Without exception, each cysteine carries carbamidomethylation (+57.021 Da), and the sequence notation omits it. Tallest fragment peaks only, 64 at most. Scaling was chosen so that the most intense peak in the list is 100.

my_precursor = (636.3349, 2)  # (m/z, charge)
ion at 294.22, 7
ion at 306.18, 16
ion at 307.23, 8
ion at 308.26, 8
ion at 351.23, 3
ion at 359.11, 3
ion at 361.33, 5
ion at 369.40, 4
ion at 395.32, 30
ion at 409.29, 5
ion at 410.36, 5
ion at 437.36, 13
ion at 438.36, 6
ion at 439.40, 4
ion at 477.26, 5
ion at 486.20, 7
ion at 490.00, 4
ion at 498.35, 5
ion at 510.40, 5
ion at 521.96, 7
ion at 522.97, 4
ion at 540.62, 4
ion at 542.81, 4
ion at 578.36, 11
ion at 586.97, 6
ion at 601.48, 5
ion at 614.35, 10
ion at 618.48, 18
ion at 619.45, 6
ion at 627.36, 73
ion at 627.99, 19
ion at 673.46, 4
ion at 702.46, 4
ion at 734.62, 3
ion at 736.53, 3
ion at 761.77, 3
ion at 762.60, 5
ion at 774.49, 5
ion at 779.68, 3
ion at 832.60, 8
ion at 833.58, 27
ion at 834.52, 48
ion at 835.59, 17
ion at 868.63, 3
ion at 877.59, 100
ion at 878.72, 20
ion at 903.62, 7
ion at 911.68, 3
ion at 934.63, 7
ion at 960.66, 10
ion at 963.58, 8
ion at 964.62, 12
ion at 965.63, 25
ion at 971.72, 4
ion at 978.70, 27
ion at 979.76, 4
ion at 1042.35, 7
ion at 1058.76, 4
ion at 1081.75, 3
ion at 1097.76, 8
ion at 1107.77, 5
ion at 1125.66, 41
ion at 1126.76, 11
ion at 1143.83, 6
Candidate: VLRETYDTFK
Match probability: 99%
Chemical formula: C58H90N14O18 | Calculated monoisotopic mass: 1270.6558 Da | Intensity explained: 48% | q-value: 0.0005 | Protein match: 4-hydroxy-tetrahydrodipicolinate synthase (dapA, A6QGU6) | Residues: 281-290 | Protein's organism: Staphylococcus aureus | Precursor neutral mass: 1270.655 Da | Order not fixed by the main ion series: V1-R3
Ion assignments: y2 294.22, b3-H2O 351.23, b3 369.40, y3 395.32, b4 498.35, y4 510.40, precursor-H2O++ 627.36, y5 673.46, b6 762.60, y6 774.49, b7 877.59, b7 13C 878.72, y7 903.62, b8-H2O 960.66, b8 978.70, b8 13C 979.76, b9-H2O 1107.77, b9 1125.66, b9 13C 1126.76

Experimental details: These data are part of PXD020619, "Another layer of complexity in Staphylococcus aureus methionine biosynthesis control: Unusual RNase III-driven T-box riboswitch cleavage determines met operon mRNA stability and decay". The sample was sourced from Staphylococcus aureus subsp. aureus str. Newman. Conditions of this sample: strain: Newman; material: cells; medium: chemically defined medium without methionine; treatment: methionine addition after methionine deprivation; dose: 10 mM methionine. Protein digestion was performed with trypsin. Fragment masses are of low resolution, good to about 0.5 m/z.